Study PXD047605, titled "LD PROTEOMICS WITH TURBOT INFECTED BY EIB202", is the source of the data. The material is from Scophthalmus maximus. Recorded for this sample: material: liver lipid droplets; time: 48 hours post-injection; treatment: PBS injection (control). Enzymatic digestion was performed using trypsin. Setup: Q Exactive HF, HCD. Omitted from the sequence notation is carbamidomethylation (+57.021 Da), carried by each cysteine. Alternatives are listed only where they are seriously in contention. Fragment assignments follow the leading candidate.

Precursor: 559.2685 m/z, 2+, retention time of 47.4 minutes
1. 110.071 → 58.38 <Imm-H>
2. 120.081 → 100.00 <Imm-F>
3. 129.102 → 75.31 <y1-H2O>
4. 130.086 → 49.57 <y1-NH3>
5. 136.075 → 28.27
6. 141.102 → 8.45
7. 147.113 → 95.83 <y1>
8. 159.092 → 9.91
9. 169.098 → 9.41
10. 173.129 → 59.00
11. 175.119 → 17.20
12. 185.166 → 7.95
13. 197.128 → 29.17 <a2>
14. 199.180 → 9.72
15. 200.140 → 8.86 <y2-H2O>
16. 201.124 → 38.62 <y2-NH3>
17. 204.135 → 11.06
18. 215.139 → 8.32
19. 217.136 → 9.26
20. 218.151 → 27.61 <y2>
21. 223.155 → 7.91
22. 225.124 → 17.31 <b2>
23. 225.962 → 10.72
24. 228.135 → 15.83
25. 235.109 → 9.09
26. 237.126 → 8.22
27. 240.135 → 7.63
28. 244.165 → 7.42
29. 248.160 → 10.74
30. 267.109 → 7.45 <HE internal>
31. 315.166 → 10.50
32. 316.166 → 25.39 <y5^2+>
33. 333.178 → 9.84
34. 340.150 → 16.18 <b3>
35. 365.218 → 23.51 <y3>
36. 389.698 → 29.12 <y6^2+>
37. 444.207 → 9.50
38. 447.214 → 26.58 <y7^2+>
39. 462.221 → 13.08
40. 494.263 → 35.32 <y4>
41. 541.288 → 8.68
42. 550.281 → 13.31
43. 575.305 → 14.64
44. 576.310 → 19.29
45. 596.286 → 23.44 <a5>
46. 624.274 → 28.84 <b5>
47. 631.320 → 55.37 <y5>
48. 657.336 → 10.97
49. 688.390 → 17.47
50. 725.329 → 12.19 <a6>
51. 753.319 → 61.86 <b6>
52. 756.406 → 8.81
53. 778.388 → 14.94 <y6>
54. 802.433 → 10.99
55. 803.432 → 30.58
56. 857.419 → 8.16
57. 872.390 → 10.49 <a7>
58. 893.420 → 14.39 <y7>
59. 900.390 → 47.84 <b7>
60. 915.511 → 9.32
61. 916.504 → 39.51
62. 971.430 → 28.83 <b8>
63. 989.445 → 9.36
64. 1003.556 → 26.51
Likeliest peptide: [Gln->pyro-Glu]-QLDFHEFAK - 99%
Elemental formula: C53H72N12O15 | Calculated monoisotopic mass: 1116.5240 Da | Precursor error: -1.4 ppm | Cleavages seen: 7 of 8 | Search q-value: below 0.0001 | Species: Scophthalmus maximus | Observed mass: 1116.522 Da | Stretches of unproven order: Q1-L2